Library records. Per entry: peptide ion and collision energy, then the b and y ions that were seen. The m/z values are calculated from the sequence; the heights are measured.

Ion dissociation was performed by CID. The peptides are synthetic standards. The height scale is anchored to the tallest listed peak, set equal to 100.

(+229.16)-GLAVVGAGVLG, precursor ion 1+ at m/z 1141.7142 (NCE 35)
345.213 7 y(4)
400.276 11 b(2)
416.250 6 y(5)
471.313 27 b(3)
473.272 20 y(6)
570.381 42 b(4)
572.340 33 y(7)
669.450 26 b(5)
671.409 46 y(8)
726.471 19 b(6)
742.446 4 y(9)
797.508 12 b(7)
854.530 100 b(8)
855.530 51 y(10)
953.598 22 b(9)
1066.682 7 b(10)

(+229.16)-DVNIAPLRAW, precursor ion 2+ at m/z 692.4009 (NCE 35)
205.097 1 y(1)
276.134 4 y(2)
345.197 41 b(1)
432.235 3 y(3)
444.266 17 b(2)
545.319 1 y(4)
554.837 91 b(8)++
558.308 38 b(3)
590.356 26 b(9)++
642.372 48 y(5)
671.393 53 b(4)
713.409 42 y(6)
742.430 100 b(5)
826.493 17 y(7)
839.482 4 b(6)
940.536 32 y(8)
952.567 13 b(7)
1039.605 45 y(9)
1108.668 1 b(8)

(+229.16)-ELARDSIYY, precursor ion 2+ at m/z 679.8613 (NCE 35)
345.145 14 y(2)
350.221 10 b(4)++
359.213 25 b(1)
407.735 56 b(5)++
408.698 28 y(6)++
444.217 2 y(7)++
451.251 25 b(6)++
472.297 11 b(2)
507.793 31 b(7)++
543.334 11 b(3)
545.261 1 y(4)
589.324 100 b(8)++
660.288 4 y(5)
699.435 1 b(4)
814.462 6 b(5)
816.389 4 y(6)
887.426 7 y(7)
901.494 4 b(6)
1000.510 21 y(8)
1014.578 19 b(7)
1177.641 5 b(8)

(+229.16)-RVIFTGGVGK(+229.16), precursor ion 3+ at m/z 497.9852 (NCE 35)
193.639 3 b(1)++
243.174 2 b(2)++
266.686 2 y(3)++
299.716 4 b(3)++
373.250 9 b(4)++
376.276 10 y(1)
386.271 2 b(1)
423.774 11 b(5)++
433.297 100 y(2)
452.284 16 b(6)++
480.795 29 b(7)++
485.340 2 b(2)
504.308 1 y(8)++
530.329 26 b(8)++
532.366 13 y(3)
558.840 8 b(9)++
589.387 14 y(4)
598.424 3 b(3)
646.409 26 y(5)
745.492 5 b(4)
747.456 9 y(6)
846.540 2 b(5)
894.525 3 y(7)
903.561 2 b(6)
960.583 11 b(7)
1059.651 1 b(8)

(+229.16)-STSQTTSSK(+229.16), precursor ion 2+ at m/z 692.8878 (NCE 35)
317.202 38 b(1)
376.276 35 y(1)
418.250 22 b(2)
463.308 41 y(2)
505.282 38 b(3)
534.790 5 y(8)++
550.340 68 y(3)
633.341 76 b(4)
651.387 100 y(4)
734.388 57 b(5)
752.435 84 y(5)
835.436 43 b(6)
880.494 30 y(6)
922.468 27 b(7)
967.526 62 y(7)
1009.500 22 b(8)
1068.573 49 y(8)

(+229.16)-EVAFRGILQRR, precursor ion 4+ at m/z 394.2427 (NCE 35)
175.119 29 y(1)
191.459 2 y(4)+++
230.143 7 y(3)++
286.685 7 y(4)++
300.195 2 y(7)+++
331.220 11 y(2)
343.227 16 y(5)++
349.217 5 y(8)+++
359.213 53 b(1)
371.738 49 y(6)++
372.896 5 y(9)+++
405.919 100 y(10)+++
416.748 9 b(5)++
445.258 18 b(6)++
449.788 1 y(7)++
458.281 72 b(2)
459.279 13 y(3)
467.284 61 b(10)+++
501.800 64 b(7)++
523.323 4 y(8)++
529.318 38 b(3)
558.342 20 b(8)++
558.841 14 y(9)++
608.375 15 y(10)++
622.372 16 b(9)++
676.387 6 b(4)

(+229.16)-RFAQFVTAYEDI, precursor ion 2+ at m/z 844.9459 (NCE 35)
386.271 1 b(1)
489.790 4 b(6)++
539.235 1 y(4)
540.314 9 b(7)++
575.832 10 b(8)++
604.377 2 b(3)
657.364 12 b(9)++
711.320 1 y(6)
721.885 21 b(10)++
732.435 7 b(4)
779.399 100 b(11)++
810.388 1 y(7)
879.504 3 b(5)
978.572 8 b(6)
1079.620 4 b(7)
1150.657 7 b(8)
1313.720 3 b(9)

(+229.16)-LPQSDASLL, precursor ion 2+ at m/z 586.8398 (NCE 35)
245.186 29 y(2)
332.218 7 y(3)
343.254 43 b(1)
568.366 14 b(3)
770.425 7 b(5)
830.425 50 y(8)
841.462 29 b(6)
928.494 100 b(7)
1041.578 14 b(8)

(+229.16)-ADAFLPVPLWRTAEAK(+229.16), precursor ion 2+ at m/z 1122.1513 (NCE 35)
376.276 10 y(1)
416.234 28 b(2)
447.313 12 y(2)
487.271 17 b(3)
576.355 3 y(3)
634.340 43 b(4)
647.393 2 y(4)
650.882 4 y(9)++
747.424 47 b(5)
748.440 22 y(5)
805.485 6 y(12)++
834.477 2 b(13)++
844.477 8 b(6)
879.019 4 y(13)++
898.998 10 b(14)++
904.541 4 y(6)
914.538 83 y(14)++
934.517 5 b(15)++
943.545 24 b(7)
972.051 12 y(15)++
1040.598 2 b(8)
1090.621 30 y(7)
1153.682 4 b(9)
1203.705 1 y(8)
1300.757 39 y(9)
1339.761 3 b(10)
1399.826 6 y(10)
1495.862 9 b(11)
1496.879 100 y(11)
1596.910 1 b(12)
1609.963 19 y(12)
1667.947 2 b(13)
1757.031 8 y(13)
1796.990 16 b(14)
1828.068 21 y(14)
1868.027 7 b(15)
1943.095 4 y(15)

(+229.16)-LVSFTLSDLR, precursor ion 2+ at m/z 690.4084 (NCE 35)
288.203 69 y(2)
343.254 10 b(1)
442.323 10 b(2)
529.355 5 b(3)
603.346 1 y(5)
704.394 2 y(6)
777.471 9 b(5)
851.462 3 y(7)
890.555 7 b(6)
938.494 13 y(8)
977.587 4 b(7)
1037.563 15 y(9)
1092.614 100 b(8)
1205.698 3 b(9)